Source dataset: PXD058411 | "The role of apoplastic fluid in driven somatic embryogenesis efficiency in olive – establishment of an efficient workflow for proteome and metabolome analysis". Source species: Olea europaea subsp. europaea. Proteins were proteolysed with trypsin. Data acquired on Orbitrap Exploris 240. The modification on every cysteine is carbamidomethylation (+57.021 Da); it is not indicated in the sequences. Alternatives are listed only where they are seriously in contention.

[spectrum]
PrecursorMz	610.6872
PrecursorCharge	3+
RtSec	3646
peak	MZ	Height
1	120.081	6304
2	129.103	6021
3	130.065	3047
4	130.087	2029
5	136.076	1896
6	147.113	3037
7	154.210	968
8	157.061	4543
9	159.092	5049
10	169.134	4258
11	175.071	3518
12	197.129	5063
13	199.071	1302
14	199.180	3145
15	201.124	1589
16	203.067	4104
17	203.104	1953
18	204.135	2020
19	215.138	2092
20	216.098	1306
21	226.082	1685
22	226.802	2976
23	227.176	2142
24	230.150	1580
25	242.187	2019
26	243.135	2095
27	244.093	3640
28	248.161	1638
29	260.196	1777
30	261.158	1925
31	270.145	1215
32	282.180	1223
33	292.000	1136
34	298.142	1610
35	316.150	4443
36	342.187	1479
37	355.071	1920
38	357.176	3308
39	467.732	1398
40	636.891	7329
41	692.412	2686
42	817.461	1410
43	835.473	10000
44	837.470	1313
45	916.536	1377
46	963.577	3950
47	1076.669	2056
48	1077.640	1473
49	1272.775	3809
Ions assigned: 147.113: y1 +K, 260.196: y2 +L, 204.135: y3++ +F, 835.473: y7, 963.577: y8 +K, 1272.775: y11 +PVI, 636.891: y11++, 203.067: b2 +SD, 316.150: b3 +L, 129.103: y1-H2O, 130.087: y1-NH3, 242.187: y2-H2O, 817.461: y7-H2O, 692.412: y12-H2O++, 298.142: b3-H2O, 175.071: a2, 169.134: internal PV-CO, 197.129: internal PV, 199.180: internal LI-CO, 201.124: internal LS, 215.138: internal IE-CO, 227.176: internal LI, 243.135: internal IE, 261.158: internal FL, 342.187: internal PML, 120.081: F immonium
Peptide: SDLIEPVIKPMLSFLK
Match confidence: very high, 99%
Also possible: none
Formula: C86H144N18O23S
Calculated mass: 1829.0372 Da
Intensity explained: 65%
Bonds covered: 8 of 15
Residues the ladder does not order: S1-D2, I4-E5, P6-I8, P10-S13